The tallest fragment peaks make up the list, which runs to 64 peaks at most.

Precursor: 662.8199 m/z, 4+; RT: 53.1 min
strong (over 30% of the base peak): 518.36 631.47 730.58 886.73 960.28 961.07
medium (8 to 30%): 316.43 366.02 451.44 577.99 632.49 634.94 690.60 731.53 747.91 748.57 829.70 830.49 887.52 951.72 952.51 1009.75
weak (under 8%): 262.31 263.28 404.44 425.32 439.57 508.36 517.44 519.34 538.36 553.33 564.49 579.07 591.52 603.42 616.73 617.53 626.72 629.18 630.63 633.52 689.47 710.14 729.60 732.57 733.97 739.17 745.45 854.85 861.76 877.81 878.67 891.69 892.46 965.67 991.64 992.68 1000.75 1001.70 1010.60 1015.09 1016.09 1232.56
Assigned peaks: [(891.69, "y7"), (616.73, "y10^2"), (690.60, "y11^2"), (747.91, "y12^2"), (829.70, "y13^2"), (886.73, "y14^2"), (591.52, "y14^3"), (960.28, "y15^2"), (1009.75, "y16^2"), (404.44, "b1"), (518.36, "b2"), (631.47, "b3"), (316.43, "b3^2"), (730.58, "b4"), (366.02, "b4^2"), (991.64, "b6"), (577.99, "b7^2"), (603.42, "a3"), (519.34, "b2 M+1"), (632.49, "b3 M+1"), (731.53, "b4 M+1"), (992.68, "b6 M+1")]
Likeliest peptide: [iTRAQ8plex]-VNIVFNYDM[Oxidation]PEDSDTYLHR, 0.99
Modifications: an iTRAQ 8-plex tag on the N-terminus and oxidation on M9
Elemental formula: C110[13C]7H174N29[15N]O38S
Theoretical neutral mass: 2647.2531 Da
Error: -1.0 ppm
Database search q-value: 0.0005
Order taken from the database: P10-D12, S13-R19

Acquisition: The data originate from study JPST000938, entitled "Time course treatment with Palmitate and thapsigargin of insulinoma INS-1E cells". Origin (species): Rattus rattus. Sample conditions: material: INS-1E insulinoma cells; strain: INS-1E. Digestion was done with trypsin. The peptide ions were fragmented by CID; the mass spectrometer was LTQ Orbitrap Velos. Fragments were measured at unit resolution, so match them within 0.5 m/z.